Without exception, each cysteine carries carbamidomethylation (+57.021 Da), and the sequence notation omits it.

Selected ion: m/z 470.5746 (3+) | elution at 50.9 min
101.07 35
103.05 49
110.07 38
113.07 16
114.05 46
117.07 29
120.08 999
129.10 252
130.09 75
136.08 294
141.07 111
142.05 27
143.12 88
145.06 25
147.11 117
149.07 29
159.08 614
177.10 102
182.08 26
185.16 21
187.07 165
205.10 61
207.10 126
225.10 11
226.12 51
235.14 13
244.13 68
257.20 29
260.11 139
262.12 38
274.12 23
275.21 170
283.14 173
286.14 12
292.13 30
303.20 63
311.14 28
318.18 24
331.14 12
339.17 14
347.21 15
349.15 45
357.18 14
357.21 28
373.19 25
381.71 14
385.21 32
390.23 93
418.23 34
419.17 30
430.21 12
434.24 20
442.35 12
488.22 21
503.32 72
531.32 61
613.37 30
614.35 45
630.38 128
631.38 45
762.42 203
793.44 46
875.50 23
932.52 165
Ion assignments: y1 +K 147.11; y2 +K 275.21; y3 +D 390.23; y4 +I 503.32; y5 +Q 631.38; y6 +M 762.42; y6(2+) 381.71; y7 +I 875.50; y8 +G 932.52; b2 +DA 187.07; y1-H2O 129.10; y1-NH3 130.09; y2-H2O 257.20; y5-H2O 613.37; y5-NH3 614.35; a2 159.08; internal SG-CO 117.07; internal SG 145.06; internal GF-CO 177.10; internal GF 205.10; internal DK 244.13; internal MQ 260.11; internal GFG 262.12; internal SGF-H2O 274.12; internal SGF 292.13; internal FGI 318.18; internal SGFG 349.15; internal QID 357.18; internal IDK 357.21; internal IMQ 373.19; internal GIMQ 430.21; internal MQID 488.22; imm Q 101.07; imm F 120.08
Sequence: DASGFGIMQIDKK - 0.99
PTMs: none
Calculated monoisotopic mass: 1408.7021 Da
Precursor error: -0.1 ppm
Matched intensity: 70%
Cleavages seen: 9 of 12
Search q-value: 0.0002
Protein match: Glucose-1-phosphate adenylyltransferase (HMPREF9195_01370, A0AA87TEV3)
Position in protein: 157-169
Precursor neutral mass: 1408.702 Da
Probable co-eluting peptide: FYVIDGVK, charge 2, m/z 470.76; its peaks: y3 303.20; b2 311.14; y4 418.23; y5 531.32; y6 630.38; y7 793.44

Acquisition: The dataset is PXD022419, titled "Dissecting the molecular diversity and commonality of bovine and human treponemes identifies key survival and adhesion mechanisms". Experimental condition: material: cell pellet. Digestion enzyme: trypsin. Data were collected on Q Exactive.